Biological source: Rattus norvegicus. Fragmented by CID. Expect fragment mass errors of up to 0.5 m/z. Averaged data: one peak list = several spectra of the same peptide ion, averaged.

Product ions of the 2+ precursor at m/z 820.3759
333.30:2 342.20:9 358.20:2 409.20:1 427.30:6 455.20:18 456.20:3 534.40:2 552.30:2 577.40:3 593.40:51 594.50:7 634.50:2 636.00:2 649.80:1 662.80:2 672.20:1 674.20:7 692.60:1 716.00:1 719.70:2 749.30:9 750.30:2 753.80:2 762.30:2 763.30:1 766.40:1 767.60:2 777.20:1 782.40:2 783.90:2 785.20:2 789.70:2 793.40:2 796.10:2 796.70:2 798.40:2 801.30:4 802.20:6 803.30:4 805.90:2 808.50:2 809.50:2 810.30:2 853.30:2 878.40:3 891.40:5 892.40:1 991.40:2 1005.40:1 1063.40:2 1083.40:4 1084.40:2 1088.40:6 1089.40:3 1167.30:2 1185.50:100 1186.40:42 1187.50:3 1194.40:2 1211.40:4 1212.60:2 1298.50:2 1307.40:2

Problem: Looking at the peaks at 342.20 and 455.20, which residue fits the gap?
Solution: A gap of 113.00 fits leucine or isoleucine (L/I), residue mass 113.08.

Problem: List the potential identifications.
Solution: PDEIPPLEGDEDASR - 99%

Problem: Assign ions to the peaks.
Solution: 333.30: y3, 342.20: b3, 427.30: a4, 455.20: b4, 456.20: b4+i, 577.40: y5, 593.40: y11^2, 674.20: y6-H2O, 749.30: y7, 750.30: y7+i, 762.30: b7, 763.30: b7+i, 878.40: y8, 891.40: b8, 892.40: b8+i, 991.40: y9, 1063.40: b10, 1088.40: y10, 1089.40: y10+i, 1185.50: y11, 1186.40: y11+i, 1298.50: y12, 1307.40: b12

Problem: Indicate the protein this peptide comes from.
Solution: Heat shock protein HSP 90-beta (Hsp90ab1, P34058), residues 705 to 719.